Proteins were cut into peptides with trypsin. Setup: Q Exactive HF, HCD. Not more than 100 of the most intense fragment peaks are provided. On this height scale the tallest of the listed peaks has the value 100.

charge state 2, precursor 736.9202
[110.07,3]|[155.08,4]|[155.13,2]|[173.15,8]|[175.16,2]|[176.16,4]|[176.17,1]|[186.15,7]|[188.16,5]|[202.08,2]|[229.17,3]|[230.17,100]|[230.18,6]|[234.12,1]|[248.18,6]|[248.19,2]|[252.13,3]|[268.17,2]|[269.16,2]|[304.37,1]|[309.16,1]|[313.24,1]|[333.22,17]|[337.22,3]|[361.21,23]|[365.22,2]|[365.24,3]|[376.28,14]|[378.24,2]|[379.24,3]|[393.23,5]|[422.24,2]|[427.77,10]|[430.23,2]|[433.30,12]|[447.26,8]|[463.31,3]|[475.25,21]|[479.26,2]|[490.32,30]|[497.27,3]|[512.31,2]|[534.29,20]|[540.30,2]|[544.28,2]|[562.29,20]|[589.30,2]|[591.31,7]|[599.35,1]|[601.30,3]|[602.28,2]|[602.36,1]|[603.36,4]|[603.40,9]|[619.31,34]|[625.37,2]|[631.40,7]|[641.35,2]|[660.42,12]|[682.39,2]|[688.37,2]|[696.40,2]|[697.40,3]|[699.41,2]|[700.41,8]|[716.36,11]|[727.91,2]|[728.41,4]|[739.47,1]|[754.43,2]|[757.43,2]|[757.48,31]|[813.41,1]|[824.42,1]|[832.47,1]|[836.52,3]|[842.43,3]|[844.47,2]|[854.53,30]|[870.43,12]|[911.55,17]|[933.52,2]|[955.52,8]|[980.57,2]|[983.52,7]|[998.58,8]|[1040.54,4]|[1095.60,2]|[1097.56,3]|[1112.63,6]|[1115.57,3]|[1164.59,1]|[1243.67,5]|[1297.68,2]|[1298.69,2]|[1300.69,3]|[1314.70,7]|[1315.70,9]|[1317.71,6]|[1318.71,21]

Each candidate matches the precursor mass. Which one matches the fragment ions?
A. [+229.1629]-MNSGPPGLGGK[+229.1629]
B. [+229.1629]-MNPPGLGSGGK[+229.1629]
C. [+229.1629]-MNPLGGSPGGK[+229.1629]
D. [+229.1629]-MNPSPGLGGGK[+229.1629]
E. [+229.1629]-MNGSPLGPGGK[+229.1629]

(A)
A count of matched b and y ions gives 22 for A, 10 for B, 10 for C, 12 for D and 16 for E.

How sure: 99%
Identified fragments: 155.08 = internal-GP, 202.08 = internal-NS, 230.17 = cleaved tag, 252.13 = internal-GPP, 268.17 = internal-PGL, 309.16 = internal-GPPG, 333.22 = a1, 361.21 = b1, 365.22 = internal-PPGL, 376.28 = y1, 379.24 = y6++, 422.24 = internal-PPGLG, 427.77 = y7++, 433.30 = y2, 447.26 = a2, 475.25 = b2, 479.26 = internal-PPGLGG, 490.32 = y3, 534.29 = a3, 544.28 = b3-H2O, 562.29 = b3, 591.31 = a4, 601.30 = b4-H2O, 602.28 = b4-NH3, 603.40 = y4, 619.31 = b4, 660.42 = y5, 688.37 = a5, 716.36 = b5, 727.91 = precursor-H2O++, 728.41 = precursor-NH3++, 757.48 = y6, 813.41 = b6, 854.53 = y7, 870.43 = b7, 911.55 = y8, 955.52 = a8, 980.57 = y9-H2O, 983.52 = b8, 998.58 = y9, 1040.54 = b9, 1095.60 = y10-NH3, 1097.56 = b10, 1112.63 = y10
Likely also present: [+229.1629]-YFTSNPASK[+229.1629] (2+, m/z 736.91): 463.31 = y2, 540.30 = b2, 631.40 = y4, 641.35 = b3, 832.47 = y6, 842.43 = b5, 933.52 = y7